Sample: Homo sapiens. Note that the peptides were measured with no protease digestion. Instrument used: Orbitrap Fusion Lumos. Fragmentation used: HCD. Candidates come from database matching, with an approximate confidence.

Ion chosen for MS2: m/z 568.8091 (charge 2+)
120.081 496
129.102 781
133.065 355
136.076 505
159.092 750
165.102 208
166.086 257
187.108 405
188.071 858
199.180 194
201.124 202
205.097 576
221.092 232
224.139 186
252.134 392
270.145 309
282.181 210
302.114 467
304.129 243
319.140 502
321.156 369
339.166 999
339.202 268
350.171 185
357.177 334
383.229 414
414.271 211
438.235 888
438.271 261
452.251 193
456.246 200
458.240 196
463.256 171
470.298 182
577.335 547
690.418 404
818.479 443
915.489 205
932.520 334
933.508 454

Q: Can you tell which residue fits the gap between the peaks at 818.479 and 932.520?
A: The residue matching the gap of 114.041 is asparagine (N), residue mass 114.043.

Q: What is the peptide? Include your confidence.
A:
1) KVSVYLQNW (prob. 0.99)

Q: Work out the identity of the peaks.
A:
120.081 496 unassigned
129.102 781 unassigned
133.065 355 unassigned
136.076 505 Imm-Y
159.092 750 Imm-W
165.102 208 unassigned
166.086 257 unassigned
187.108 405 unassigned
188.071 858 unassigned
199.180 194 unassigned
201.124 202 unassigned
205.097 576 y(1)
221.092 232 unassigned
224.139 186 unassigned
252.134 392 unassigned
270.145 309 unassigned
282.181 210 unassigned
302.114 467 y(2)-17
304.129 243 unassigned
319.140 502 y(2)
321.156 369 unassigned
339.166 999 unassigned
339.202 268 unassigned
350.171 185 int(SVY)
357.177 334 unassigned
383.229 414 unassigned
414.271 211 b(4)
438.235 888 unassigned
438.271 261 unassigned
452.251 193 unassigned
456.246 200 unassigned
458.240 196 unassigned
463.256 171 int(SVYL)
470.298 182 unassigned
577.335 547 b(5)
690.418 404 b(6)
818.479 443 b(7)
915.489 205 b(8)-17
932.520 334 b(8)
933.508 454 unassigned

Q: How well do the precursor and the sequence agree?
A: Calculated m/z 568.8086 implies an error of +0.9 ppm.

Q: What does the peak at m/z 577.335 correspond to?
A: The identity of the m/z 577.335 peak is b(5): the first 5 residues (KVSVY), charge 1+.

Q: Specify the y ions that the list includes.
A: y1 and y2.

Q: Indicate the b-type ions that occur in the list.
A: b4, b5, b6, b7 and b8.